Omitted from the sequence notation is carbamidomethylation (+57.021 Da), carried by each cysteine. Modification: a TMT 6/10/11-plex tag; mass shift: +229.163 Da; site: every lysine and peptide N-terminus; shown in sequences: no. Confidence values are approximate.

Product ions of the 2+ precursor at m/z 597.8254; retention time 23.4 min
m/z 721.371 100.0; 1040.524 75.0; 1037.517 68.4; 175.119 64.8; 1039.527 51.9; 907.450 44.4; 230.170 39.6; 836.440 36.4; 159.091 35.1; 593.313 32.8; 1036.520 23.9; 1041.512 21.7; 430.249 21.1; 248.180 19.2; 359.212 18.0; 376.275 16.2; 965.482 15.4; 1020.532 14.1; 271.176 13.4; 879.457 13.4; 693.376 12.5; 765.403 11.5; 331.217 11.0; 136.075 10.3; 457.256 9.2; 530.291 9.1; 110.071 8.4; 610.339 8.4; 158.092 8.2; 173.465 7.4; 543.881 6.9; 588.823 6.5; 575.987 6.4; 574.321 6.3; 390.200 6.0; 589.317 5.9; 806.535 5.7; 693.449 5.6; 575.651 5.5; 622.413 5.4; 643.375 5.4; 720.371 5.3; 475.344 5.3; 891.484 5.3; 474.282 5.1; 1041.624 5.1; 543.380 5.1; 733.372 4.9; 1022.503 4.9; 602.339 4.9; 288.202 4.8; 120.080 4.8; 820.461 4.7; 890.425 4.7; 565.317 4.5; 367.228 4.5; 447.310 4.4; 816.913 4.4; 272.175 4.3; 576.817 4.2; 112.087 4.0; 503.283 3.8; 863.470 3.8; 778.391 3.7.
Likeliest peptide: EAYQWLR
Posterior probability: 0.99
Chemical formula: C53[13C]4H84N13[15N]O14
Theoretical neutral mass: 1193.6396 Da
Protein: Dolichyl-diphosphooligosaccharide--protein glycosyltransferase subunit STT3 (CTHT_0009650, G0S0D7)
Taxon: Chaetomium thermophilum
Precursor neutral mass: 1193.636 Da
Order taken from the database: none
Fragment matches:
175.119: y1
288.202: y2
474.282: y3
602.339: y4
765.403: y5
836.440: y6
359.212: b1
430.249: b2
593.313: b3
721.371: b4
907.450: b5
1020.532: b6
158.092: y1-NH3
271.176: y2-NH3
457.256: y3-NH3
890.425: b5-NH3
331.217: a1
565.317: a3
693.376: a4
879.457: a5
588.823: precursor-H2O++
589.317: precursor-NH3++
112.087: immonium R-NH3
136.075: immonium Y
159.091: immonium W
230.170: whole tag

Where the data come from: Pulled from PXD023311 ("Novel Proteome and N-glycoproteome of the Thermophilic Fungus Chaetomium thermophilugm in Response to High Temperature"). This sample is of Thermochaetoides thermophila origin. Recorded for this sample: strain: CGMCC 3.17990; material: mycelium; medium: CCM medium; time: 3 days growth; temperature: 30, 50 and 55 °C mixed in one TMT set; fraction: 9. Peptides were produced with trypsin as the protease. The fragmentation method was HCD, and the measurements were made on Q Exactive Plus.